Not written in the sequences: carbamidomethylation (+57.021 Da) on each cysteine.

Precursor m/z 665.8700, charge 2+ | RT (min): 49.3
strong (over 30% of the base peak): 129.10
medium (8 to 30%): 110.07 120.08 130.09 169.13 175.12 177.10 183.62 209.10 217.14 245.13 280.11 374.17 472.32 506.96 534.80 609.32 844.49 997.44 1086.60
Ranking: {"IMELEKDLALR": "fairly high"}
Formula: C58H103N15O18S
Calculated mass: 1329.7326 Da
From protein: CAP-Gly domain-containing linker protein 1 (CLIP1, P30622)
Position in protein: 512-522
Neutral mass: 1329.725 Da
Order taken from the database: I1-M2, E5-D7, L8-L10
Fragment annotation: 175.12 = y1+, 217.14 = a2+, 245.13 = b2+, 374.17 = b3+, 472.32 = y4+, 534.80 = y9-H2O++, 844.49 = y7+

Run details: The sample material stems from Homo sapiens. The sample: run type: fraction series; material: kidney cortex biopsy, pooled; fraction: gel slice 05. Enzymatic digestion was performed using trypsin. Instrument: Q Exactive HF.